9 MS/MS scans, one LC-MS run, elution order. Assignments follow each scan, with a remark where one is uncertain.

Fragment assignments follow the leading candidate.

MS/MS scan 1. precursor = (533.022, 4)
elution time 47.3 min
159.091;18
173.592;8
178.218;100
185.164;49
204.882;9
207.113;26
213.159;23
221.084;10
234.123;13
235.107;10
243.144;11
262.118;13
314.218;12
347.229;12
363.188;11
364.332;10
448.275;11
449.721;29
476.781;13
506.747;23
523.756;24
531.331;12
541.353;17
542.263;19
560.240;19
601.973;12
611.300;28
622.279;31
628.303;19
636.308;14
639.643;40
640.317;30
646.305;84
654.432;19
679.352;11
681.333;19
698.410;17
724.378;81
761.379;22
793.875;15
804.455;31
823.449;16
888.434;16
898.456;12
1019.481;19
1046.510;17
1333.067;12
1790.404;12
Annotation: 363.188 = y3, 646.305 = y6, 888.434 = y7, 1019.481 = y8, 639.643 = y16 3+, 213.159 = b2, 185.164 = a2, 560.240 = int(PGMHH)
Proposed peptides:
- VLPGMHHPIQMK(gg)PADSEK 90%
Molecular formula: C92H149N27O27S2
Cleavages seen: 5 of 17
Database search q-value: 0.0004
Protein match: CUGBP Elav-like family member 1 (CELF1, Q92879)
Organism: Homo sapiens
Order taken from the database: V1-L2, P3-Q10, P13-D15, S16-K18

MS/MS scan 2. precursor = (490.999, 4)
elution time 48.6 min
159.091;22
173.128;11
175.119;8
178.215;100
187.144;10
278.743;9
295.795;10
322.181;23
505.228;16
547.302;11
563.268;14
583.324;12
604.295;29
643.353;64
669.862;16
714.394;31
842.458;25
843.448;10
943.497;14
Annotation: 175.119 = y1, 643.353 = y4, 322.181 = y4 2+, 714.394 = y5, 842.458 = y6, 943.497 = y7, 505.228 = b5, 604.295 = b6, 159.091 = immonium W
Proposed peptides:
- KDSSSVVEWTQAPK(gg)ER 90%
Molecular formula: C83H133N25O30
Cleavages seen: 7 of 15
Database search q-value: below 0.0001
Protein match: TBC1 domain family member 15 (TBC1D15, Q8TC07)
Organism: Homo sapiens
Order taken from the database: K1-S5, V7-W9, P13-E15

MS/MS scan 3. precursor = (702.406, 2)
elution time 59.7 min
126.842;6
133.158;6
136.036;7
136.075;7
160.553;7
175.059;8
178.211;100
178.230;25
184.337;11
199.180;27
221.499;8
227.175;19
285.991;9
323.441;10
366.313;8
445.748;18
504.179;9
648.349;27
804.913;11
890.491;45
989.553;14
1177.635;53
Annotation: 648.349 = y6, 890.491 = y7, 445.748 = y7 2+, 989.553 = y8, 1177.635 = y10, 227.175 = b2, 199.180 = a2
Proposed peptides:
- ILSTVK(gg)ATMLGR 90%
Molecular formula: C60H110N18O18S
Cleavages seen: 4 of 11
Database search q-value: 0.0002
Protein match: Vinculin (VCL, P18206)
Organism: Homo sapiens
Order taken from the database: S3-T4, A7-R12

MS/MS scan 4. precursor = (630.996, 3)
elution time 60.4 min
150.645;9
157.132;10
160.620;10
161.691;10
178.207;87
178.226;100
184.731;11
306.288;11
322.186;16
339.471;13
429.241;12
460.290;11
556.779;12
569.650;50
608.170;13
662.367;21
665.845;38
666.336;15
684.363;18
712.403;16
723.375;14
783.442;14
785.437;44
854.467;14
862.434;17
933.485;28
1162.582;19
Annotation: 460.290 = y3, 862.434 = y6, 933.485 = y7, 1162.582 = y9, 665.845 = y11 2+
Proposed peptides:
- AVIYNPATQADWTAK(gg)K 80%
- AVIYNPATQADWTAKK(gg) 5%
The site of the modification is ambiguous.
Protein match: Myosin-10 (MYH10, P35580)
Organism: Homo sapiens

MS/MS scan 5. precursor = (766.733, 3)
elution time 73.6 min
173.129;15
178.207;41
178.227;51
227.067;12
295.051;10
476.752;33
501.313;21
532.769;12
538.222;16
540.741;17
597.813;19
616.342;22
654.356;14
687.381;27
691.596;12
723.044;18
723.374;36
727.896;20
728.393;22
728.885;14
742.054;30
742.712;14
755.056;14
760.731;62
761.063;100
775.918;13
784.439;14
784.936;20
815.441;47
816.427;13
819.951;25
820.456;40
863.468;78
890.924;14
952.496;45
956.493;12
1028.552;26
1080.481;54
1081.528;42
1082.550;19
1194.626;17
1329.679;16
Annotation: 501.313 = y4, 616.342 = y5, 687.381 = y6, 815.441 = y7, 952.496 = y8, 476.752 = y8 2+, 1081.528 = y9, 1194.626 = y10, 597.813 = y10 2+, 654.356 = y11 2+, 727.896 = y12 2+, 784.439 = y13 2+, 819.951 = y14 2+, 863.468 = y15 2+, 532.769 = y9-NH3 2+, 775.918 = y13-NH3 2+, 227.067 = b2-NH3, 1329.679 = b11-NH3, 890.924 = b15-NH3 2+, 760.731 = p-H2O 3+, 761.063 = p-NH3 3+, 728.393 = y12 2+ iso1, 784.936 = y13 2+ iso1, 820.456 = y14 2+ iso1
Proposed peptides:
- QDSK(gg)SALFLLEHQADINVR 99%
Molecular formula: C99H160N30O33
Cleavages seen: 12 of 18
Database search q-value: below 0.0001
Protein match: Rabankyrin-5 (ANKFY1, Q9P2R3)
Organism: Homo sapiens
Order taken from the database: Q1-K4, I16-R19

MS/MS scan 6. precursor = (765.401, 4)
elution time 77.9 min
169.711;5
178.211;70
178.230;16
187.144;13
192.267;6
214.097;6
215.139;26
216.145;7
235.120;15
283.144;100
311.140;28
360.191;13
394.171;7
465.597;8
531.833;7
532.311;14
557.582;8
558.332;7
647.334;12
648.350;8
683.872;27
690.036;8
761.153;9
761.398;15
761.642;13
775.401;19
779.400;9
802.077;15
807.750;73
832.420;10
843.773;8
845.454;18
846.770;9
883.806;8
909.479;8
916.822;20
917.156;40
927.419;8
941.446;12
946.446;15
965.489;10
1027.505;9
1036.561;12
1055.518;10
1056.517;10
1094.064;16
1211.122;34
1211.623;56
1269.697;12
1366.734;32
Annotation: 532.311 = y5, 647.334 = y6, 832.420 = y8, 1269.697 = y12, 1366.734 = y13, 683.872 = y13 2+, 1036.561 = y18 2+, 1094.064 = y19 2+, 775.401 = y20 3+, 1211.122 = y21 2+, 807.750 = y21 3+, 845.454 = y22 3+, 916.822 = y24 3+, 311.140 = b2, 283.144 = a2, 761.153 = p-NH3 4+, 187.144 = int(TL-CO), 215.139 = int(TL), 235.120 = int(PH), 761.398 = p-NH3 4+ iso1, 761.642 = p-NH3 4+ iso2, 917.156 = y24 3+ iso1, 1211.623 = y21 2+ iso1
Proposed peptides:
- FYTLIPHDFGMK(gg)KPPLLNNADSVQAK 45%
- FYTLIPHDFGMKK(gg)PPLLNNADSVQAK 45%
The site of the modification is ambiguous.
Protein match: Poly [ADP-ribose] polymerase 1 (PARP1, P09874)
Organism: Homo sapiens

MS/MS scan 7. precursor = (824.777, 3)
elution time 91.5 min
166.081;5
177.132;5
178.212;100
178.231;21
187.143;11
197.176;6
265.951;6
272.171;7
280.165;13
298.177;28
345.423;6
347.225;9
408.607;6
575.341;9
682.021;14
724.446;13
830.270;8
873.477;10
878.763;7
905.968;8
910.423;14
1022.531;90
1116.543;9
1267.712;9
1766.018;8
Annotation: 347.225 = y3, 575.341 = y5, 1267.712 = y10, 1022.531 = y17 2+, 298.177 = b3-H2O, 187.143 = a2
Proposed peptides:
- LTTLPSDFC(cam)GLTHLVK(gg)LDLSK 60%
- anything else 40%

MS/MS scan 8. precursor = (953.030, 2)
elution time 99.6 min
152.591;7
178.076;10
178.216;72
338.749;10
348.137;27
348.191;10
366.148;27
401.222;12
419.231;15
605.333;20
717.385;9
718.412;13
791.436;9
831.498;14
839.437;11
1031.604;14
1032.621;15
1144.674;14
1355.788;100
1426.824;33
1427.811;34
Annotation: 605.333 = y7, 718.412 = y8, 831.498 = y9, 1031.604 = y11, 1144.674 = y12, 1355.788 = y14, 1426.824 = y15, 366.148 = b3, 348.137 = b3-H2O, 348.191 = int(SFI), 419.231 = int(SFIA)
Proposed peptides:
- MSFIAPNLSIIIGASTAAK 90%
Molecular formula: C86H145N21O25S
Cleavages seen: 8 of 18
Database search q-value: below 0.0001
Protein match: U4/U6 small nuclear ribonucleoprotein Prp31 (PRPF31, Q8WWY3)
Organism: Homo sapiens
Order taken from the database: M1-F3, P6-N7, S9-I10, G13-K19

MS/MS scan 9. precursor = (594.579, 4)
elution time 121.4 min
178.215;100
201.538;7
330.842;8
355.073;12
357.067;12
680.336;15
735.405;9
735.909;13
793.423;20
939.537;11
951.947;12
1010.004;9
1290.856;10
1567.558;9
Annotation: 939.537 = y7, 735.405 = y12 2+, 680.336 = b6, 793.423 = b7, 735.909 = y12 2+ iso1
Proposed peptides:
- HNLSEVLLATMNILFTQFKR 60%
- anything else 40%

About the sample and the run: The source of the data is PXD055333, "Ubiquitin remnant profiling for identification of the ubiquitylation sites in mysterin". The sample originates from Homo sapiens. Experimental condition: strain: HEK293T; material: cells; genotype: mysterin RING finger and RZ finger mutant (H4014N/H4509A) overexpression; extract: K-ε-GG ubiquitin remnant peptide enrichment. Protease for the digest: trypsin. Spectra were recorded on Orbitrap Fusion Lumos using HCD fragmentation.